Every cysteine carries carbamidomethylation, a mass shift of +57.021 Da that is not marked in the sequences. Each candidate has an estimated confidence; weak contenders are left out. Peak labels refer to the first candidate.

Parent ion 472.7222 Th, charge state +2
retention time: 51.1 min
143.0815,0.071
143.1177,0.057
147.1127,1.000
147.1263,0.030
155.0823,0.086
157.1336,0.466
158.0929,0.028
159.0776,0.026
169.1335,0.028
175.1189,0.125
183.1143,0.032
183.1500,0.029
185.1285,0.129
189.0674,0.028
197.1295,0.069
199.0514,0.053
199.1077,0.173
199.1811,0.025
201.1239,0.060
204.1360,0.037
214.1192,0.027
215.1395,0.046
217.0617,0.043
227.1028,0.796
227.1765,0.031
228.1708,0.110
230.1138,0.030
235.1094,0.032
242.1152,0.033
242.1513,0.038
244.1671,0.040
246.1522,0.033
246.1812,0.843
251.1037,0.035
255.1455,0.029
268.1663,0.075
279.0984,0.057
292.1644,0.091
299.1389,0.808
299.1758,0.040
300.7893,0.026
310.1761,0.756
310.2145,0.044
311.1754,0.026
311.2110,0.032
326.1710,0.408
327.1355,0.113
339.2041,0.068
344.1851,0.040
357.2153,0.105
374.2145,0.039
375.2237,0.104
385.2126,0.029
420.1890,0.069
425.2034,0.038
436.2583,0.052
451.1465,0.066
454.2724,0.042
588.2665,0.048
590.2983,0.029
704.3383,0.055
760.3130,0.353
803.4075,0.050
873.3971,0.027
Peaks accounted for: 147.1127 y1, 157.1336 a2, 185.1285 b2, 242.1513 b3, 292.1644 y2-H2O, 310.1761 y2, 425.2034 y3, 451.1465 internal-GDYD, 588.2665 y4, 760.3130 y6, 873.3971 y7
Ranking:
  ALGDYDYK | 0.99
Elemental formula: C43H61N9O15
Explained intensity: 36%
Bonds covered: 7 of 7
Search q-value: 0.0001
Protein match: Protein phosphatase 1B (Ppm1b, P35815)
Location: 201-208
Taxon: Rattus norvegicus

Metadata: Taxonomy: Rattus norvegicus. Protein digestion was performed with trypsin. The peptide ions were fragmented by HCD; the mass spectrometer was Q Exactive.